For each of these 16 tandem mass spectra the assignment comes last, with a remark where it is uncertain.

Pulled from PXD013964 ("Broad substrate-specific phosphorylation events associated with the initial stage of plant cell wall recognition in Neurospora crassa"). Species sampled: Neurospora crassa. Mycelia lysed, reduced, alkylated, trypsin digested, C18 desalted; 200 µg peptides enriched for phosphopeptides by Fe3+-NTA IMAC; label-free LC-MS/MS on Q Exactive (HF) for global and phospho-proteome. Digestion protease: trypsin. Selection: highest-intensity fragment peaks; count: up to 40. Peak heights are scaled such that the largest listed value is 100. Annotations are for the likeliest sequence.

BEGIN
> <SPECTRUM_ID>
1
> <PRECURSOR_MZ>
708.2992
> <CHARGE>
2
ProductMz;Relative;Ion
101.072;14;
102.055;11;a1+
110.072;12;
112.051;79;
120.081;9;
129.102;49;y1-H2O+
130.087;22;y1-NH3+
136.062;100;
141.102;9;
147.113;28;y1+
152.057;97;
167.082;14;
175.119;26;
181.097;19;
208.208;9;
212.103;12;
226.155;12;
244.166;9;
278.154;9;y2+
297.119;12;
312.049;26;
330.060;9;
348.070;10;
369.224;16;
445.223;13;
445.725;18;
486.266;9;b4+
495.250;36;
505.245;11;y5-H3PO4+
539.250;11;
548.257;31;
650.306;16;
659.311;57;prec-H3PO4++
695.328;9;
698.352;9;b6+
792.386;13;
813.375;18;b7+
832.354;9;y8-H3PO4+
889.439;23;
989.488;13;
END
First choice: ESLRPDDS[+79.9663]ASMK
How sure: moderate, 75%
Alternatives: ESLRPDDSAS[+79.9663]MK, very weak, 15%
The fragments leave the site open.
Observed mass: 1414.584 Da

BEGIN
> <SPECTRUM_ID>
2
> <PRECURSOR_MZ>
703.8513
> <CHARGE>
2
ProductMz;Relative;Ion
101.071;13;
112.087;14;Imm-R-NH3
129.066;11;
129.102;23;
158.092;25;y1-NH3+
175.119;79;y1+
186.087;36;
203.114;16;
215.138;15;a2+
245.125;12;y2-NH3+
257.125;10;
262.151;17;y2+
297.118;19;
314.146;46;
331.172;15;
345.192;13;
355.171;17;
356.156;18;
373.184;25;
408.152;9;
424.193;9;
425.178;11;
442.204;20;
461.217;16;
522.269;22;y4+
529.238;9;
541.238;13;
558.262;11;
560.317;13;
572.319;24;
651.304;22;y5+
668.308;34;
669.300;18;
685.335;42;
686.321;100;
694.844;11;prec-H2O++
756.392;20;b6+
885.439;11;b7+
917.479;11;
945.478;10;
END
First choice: EIIREDEPYSR
How sure: strong, 90%
Observed mass: 1405.688 Da
Stretches of unproven order: E1-D6, P8-Y9

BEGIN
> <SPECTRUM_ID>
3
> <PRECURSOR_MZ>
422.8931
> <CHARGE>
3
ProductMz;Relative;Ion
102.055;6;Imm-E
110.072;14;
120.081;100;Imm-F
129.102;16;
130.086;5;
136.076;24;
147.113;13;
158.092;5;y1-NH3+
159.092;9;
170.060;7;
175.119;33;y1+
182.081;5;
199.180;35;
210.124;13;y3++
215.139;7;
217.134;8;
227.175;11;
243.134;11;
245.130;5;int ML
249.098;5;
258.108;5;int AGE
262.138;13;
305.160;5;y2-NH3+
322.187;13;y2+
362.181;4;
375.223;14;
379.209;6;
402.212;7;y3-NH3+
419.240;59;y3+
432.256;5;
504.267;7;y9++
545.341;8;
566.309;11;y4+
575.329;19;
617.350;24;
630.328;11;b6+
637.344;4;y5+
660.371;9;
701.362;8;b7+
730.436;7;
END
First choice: KMLAGEAFPFR
How sure: very strong, 99%
Observed mass: 1265.657 Da
Stretches of unproven order: K1-M2, L3-E6

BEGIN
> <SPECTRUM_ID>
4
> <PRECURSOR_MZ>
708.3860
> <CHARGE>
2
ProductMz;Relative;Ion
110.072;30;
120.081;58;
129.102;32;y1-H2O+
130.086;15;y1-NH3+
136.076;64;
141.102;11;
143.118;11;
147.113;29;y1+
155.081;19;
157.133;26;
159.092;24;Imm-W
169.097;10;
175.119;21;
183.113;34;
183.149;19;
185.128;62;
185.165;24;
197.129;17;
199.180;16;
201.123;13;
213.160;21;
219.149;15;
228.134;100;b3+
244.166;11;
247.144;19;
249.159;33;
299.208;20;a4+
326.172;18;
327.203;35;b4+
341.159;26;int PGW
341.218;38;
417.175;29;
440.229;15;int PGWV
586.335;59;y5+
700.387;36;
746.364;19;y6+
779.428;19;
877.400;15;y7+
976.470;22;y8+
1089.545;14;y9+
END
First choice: GAVVIVMC[+57.0215]PGWVK
How sure: strong, 90%
Observed mass: 1414.757 Da
Stretches of unproven order: G1-V3, P9-V12

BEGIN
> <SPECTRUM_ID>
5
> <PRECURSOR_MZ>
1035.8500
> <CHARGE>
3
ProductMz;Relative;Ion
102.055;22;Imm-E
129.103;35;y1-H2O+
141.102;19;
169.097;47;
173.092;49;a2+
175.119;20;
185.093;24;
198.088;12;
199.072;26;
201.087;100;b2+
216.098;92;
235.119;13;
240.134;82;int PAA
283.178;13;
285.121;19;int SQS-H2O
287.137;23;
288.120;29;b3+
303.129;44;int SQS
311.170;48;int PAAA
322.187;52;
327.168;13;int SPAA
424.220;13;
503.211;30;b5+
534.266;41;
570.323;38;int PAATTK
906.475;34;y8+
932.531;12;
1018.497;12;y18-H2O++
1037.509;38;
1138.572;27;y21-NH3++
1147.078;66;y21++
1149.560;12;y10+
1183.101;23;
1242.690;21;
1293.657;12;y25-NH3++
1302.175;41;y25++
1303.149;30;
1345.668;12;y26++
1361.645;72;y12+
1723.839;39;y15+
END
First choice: AESQSPAAAPAATTKPHKPDQDAFNENLAK
How sure: strong, 90%
Observed mass: 3104.528 Da
Stretches of unproven order: A1-E2, P6-A9, P10-K15, P16-K18, P19-D20, Q21-D22, A23-K30

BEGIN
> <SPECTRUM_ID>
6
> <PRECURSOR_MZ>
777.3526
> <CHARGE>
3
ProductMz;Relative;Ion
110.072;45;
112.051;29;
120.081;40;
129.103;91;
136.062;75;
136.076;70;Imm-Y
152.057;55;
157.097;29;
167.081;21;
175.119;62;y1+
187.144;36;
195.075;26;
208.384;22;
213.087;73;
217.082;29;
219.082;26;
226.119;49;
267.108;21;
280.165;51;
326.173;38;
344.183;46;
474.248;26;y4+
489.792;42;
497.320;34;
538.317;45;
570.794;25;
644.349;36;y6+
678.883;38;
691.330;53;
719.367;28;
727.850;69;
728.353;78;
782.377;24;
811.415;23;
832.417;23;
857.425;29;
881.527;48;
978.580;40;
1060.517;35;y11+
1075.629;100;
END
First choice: YSDLNSNPS[+79.9663]LVGGSNTGLANNR
How sure: very weak, 25%
Alternatives: YS[+79.9663]DLNSNPSLVGGSNTGLANNR, very weak, 15%; YSDLNS[+79.9663]NPSLVGGSNTGLANNR, very weak, 15%
The fragments leave the site open.
Observed mass: 2329.036 Da

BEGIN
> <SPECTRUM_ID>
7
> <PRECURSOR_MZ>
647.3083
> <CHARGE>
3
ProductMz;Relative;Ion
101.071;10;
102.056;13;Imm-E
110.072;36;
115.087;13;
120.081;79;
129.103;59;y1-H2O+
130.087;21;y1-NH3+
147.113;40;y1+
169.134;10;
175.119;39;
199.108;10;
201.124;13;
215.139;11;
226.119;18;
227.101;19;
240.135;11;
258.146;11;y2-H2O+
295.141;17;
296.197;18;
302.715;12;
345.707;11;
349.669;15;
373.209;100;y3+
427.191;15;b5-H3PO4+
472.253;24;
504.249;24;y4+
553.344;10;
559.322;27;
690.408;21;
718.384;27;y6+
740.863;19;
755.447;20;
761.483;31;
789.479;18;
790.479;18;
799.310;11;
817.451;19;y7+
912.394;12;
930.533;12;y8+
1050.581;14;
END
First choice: S[+79.9663]GSNVEENILVTLMPEK
How sure: weak, 50%
Alternatives: SGS[+79.9663]NVEENILVTLMPEK, weak, 50%
The fragments leave the site open.
Observed mass: 1938.903 Da

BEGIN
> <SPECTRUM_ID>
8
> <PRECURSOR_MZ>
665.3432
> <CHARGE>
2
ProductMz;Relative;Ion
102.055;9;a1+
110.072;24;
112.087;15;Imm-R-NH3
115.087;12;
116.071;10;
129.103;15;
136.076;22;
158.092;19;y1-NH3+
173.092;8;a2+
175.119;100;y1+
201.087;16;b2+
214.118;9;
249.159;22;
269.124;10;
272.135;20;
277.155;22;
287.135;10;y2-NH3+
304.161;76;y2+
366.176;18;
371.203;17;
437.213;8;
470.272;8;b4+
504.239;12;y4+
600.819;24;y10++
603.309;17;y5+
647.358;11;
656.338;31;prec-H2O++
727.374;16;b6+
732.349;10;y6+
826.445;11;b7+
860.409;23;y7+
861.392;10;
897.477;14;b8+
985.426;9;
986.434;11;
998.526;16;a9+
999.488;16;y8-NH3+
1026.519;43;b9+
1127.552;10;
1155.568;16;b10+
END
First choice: EAIRQEVAEER
How sure: very strong, 99%
Observed mass: 1328.672 Da
Stretches of unproven order: I3-R4

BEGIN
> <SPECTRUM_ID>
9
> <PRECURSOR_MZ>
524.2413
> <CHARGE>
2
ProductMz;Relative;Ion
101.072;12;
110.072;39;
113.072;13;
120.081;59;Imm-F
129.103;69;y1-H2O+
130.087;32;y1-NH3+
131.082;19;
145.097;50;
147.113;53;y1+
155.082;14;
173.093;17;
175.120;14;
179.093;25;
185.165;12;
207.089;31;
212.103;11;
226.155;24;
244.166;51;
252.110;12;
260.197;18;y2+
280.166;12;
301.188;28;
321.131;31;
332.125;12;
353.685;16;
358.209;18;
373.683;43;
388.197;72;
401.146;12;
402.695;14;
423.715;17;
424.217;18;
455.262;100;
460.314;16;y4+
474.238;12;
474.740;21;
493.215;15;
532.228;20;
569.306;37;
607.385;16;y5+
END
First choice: AS[+79.9663]SDFSLLK
How sure: moderate, 70%
Alternatives: ASS[+79.9663]DFSLLK, very weak, 30%
The fragments leave the site open.
Observed mass: 1046.468 Da

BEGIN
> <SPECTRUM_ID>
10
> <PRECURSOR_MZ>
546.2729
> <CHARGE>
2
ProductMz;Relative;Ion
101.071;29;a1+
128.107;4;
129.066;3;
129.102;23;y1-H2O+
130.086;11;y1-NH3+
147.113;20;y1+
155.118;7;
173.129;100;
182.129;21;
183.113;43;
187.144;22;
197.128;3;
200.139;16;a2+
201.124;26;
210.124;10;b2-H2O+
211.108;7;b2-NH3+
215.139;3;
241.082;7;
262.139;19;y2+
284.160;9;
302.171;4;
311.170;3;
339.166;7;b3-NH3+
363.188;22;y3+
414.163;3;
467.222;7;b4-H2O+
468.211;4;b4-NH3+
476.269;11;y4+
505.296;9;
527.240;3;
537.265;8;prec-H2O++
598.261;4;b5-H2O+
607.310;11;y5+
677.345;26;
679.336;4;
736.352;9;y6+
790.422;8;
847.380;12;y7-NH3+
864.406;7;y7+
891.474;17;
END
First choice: QVQEMLTDK
How sure: very strong, 99%
Observed mass: 1090.531 Da
Stretches of unproven order: Q1-V2

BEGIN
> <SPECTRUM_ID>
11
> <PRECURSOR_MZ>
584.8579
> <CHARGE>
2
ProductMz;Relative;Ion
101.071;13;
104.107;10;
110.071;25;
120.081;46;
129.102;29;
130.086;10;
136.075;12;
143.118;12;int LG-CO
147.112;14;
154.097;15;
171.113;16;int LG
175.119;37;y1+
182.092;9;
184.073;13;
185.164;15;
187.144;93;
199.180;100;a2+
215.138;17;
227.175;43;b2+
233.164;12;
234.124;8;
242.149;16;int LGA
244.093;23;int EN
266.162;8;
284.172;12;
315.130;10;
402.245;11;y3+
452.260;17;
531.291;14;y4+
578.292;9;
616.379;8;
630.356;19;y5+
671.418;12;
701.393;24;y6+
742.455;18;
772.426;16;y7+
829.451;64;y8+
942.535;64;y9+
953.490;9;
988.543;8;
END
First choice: LILGAAVENLR
How sure: very strong, 99%
Observed mass: 1167.701 Da
Stretches of unproven order: N9-L10

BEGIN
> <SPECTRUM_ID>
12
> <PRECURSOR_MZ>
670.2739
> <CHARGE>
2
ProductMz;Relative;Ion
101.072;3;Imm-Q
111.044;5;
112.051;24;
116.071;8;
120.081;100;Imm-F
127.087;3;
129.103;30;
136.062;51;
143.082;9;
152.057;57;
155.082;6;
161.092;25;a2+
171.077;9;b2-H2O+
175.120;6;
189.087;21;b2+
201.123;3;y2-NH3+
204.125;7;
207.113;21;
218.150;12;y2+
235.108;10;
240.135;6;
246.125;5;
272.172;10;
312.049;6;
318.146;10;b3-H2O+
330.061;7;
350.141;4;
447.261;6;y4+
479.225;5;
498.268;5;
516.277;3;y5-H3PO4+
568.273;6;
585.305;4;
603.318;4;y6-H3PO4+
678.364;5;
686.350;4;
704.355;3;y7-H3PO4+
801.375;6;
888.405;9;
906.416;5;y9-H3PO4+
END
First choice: TSFSDTSS[+79.9663]TQKA
How sure: weak, 55%
Alternatives: TSFSDTS[+79.9663]STQKA, very weak, 20%; TSFSDT[+79.9663]SSTQKA, very weak, 10%; TSFS[+79.9663]DTSSTQKA, very weak, 5%
The fragments leave the site open.
Observed mass: 1338.533 Da

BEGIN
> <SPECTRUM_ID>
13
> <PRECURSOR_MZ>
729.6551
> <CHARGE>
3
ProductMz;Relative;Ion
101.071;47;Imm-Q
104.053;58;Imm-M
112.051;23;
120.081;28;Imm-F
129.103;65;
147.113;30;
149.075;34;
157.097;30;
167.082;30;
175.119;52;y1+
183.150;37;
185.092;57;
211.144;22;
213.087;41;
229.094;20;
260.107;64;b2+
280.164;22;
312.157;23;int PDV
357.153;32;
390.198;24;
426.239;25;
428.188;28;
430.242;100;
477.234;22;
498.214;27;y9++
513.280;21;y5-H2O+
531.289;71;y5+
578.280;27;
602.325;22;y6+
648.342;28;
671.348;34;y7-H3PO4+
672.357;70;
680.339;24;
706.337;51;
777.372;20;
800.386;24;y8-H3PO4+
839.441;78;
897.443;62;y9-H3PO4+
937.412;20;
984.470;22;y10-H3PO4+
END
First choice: MQFASPDVQTSPES[+79.9663]APATSR
How sure: strong, 90%
Observed mass: 2185.943 Da
Stretches of unproven order: M1-Q2, F3-S11, P12-S14, P16-S19

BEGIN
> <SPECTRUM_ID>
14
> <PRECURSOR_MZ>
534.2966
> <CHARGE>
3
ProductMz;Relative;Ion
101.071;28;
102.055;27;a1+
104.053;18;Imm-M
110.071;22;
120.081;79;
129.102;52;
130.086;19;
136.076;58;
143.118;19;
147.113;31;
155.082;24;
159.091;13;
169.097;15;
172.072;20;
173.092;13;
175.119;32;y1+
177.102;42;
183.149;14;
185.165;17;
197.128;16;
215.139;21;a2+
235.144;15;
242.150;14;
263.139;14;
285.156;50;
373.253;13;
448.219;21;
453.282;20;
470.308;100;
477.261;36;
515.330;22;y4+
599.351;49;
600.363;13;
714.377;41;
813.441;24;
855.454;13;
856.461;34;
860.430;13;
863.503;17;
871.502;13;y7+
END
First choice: ELMDKLNELNLIR
How sure: strong, 90%
Observed mass: 1599.868 Da
Stretches of unproven order: E1-L6, N7-L9, N10-I12

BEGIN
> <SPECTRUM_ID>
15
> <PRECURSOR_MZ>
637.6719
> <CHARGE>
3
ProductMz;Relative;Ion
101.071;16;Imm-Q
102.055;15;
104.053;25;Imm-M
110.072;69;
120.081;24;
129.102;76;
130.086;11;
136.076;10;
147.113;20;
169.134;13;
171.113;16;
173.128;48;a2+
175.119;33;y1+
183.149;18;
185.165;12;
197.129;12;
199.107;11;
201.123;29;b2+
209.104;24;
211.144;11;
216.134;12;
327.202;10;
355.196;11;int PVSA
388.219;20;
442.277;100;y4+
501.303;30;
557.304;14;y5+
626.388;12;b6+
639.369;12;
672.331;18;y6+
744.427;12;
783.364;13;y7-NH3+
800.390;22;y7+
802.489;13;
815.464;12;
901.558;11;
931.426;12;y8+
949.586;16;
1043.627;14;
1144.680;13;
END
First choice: TVSKPIPVSAMQDDPLGR
How sure: strong, 90%
Observed mass: 1909.994 Da
Stretches of unproven order: T1-V2, S3-I6, P7-A10, P15-G17

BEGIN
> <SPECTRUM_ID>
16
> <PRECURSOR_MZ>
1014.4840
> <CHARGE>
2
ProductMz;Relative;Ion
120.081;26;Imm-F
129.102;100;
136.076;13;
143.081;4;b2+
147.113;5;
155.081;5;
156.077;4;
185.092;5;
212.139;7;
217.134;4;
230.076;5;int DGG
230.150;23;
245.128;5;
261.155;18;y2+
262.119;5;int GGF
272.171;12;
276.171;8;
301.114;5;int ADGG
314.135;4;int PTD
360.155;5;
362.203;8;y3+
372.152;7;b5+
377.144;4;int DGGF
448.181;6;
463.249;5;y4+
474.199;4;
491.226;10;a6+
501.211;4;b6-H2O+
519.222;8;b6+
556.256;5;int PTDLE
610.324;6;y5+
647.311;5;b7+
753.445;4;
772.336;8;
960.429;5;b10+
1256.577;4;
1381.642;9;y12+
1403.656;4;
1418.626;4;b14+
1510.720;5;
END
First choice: AADGGFKPTDLETDFTTKN
How sure: very strong, 99%
Observed mass: 2026.953 Da
Stretches of unproven order: D3-G5, P8-D10, L11-D14, K18-N19